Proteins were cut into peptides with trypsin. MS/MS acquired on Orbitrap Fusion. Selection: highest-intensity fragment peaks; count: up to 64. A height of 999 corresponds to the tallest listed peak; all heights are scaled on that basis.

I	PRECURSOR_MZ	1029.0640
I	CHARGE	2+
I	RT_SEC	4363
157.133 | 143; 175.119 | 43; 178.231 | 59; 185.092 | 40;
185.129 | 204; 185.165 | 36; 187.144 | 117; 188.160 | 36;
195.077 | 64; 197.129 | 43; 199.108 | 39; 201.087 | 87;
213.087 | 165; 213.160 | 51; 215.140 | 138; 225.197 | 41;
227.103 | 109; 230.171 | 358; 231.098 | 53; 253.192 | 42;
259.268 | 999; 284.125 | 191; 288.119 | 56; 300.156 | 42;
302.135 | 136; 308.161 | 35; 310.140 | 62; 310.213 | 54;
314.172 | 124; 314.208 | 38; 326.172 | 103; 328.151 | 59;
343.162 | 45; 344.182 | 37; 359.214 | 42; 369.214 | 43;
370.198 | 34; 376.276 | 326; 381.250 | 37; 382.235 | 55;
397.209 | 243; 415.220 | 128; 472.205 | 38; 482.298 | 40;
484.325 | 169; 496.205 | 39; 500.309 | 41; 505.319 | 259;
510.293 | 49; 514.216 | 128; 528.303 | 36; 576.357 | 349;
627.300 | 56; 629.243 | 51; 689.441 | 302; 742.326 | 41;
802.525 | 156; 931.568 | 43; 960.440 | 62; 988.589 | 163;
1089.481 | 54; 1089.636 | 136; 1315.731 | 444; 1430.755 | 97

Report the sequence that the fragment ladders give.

The precursor has m/z 1029.0640 and charge 2+, which gives a neutral mass of 2056.113 Da.

y series from the C-terminal end, starting value H2O + H+ (19.018):
y1 376.276: +357.258 = K(+229.16)
y2 505.319: +129.043 = E
y3 576.357: +71.038 = A
y4 689.441: +113.084 = L/I
y5 802.525: +113.084 = L/I
y6 931.568: +129.043 = E
y7 988.589: +57.021 = G
y8 1089.636: +101.047 = T
y10 1315.731: +226.095 = tentatively E + P, order unknown
y11 1430.755: +115.024 = D
Subtracting the last y ion from MH+: 626.37 = a stretch of undetermined residues

Here is the b series, read from the N-terminus and starting from a proton (1.007):
b2 185.129: +184.122 = tentatively A + L/I, order unknown
b3 314.172: +129.043 = E
b4 415.220: +101.048 = T
b5 528.303: +113.083 = L/I

Given the precursor mass, the b ion at 528.303 and the y ion at 1430.755 break bonds that are 99.07 apart: V

So far the sequence reads [gap 184.122]ETLVD[gap 226.095]TGELLAEK(tmt), with masses in place of the unread parts. Each L may be isoleucine.

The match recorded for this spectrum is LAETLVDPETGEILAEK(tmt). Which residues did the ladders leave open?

LA weighs 184.121, for the gap of 184.122.
PE weighs 226.095, for the gap of 226.095.
Calculated mass 2056.114 Da; observed 2056.113 Da.

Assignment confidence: very high, 99%
Assignments:
157.133: a2+
185.092: internal DP-CO
185.129: b2+
185.165: internal LV-CO
187.144: internal TL-CO
197.129: internal TL-H2O
199.108: internal PE-CO
201.087: internal AE
213.087: internal DP
213.160: internal LV
215.140: internal TL
227.103: internal PE
230.171: tag ion
231.098: internal ET
284.125: internal AET-H2O
288.119: internal ETG
300.156: internal GEI
302.135: internal AET
310.140: internal PET-H2O
314.172: b3+
314.208: internal TLV
326.172: internal ETL-H2O
328.151: internal PET
344.182: internal ETL
376.276: y1+
397.209: b4-H2O+
415.220: b4+
500.309: a5+
505.319: y2+
510.293: b5-H2O+
514.216: internal PETGE
528.303: b5+
576.357: y3+
627.300: internal PETGEI
689.441: y4+
802.525: y5+
931.568: y6+
988.589: y7+
1089.636: y8+
1315.731: y10+
1430.755: y11+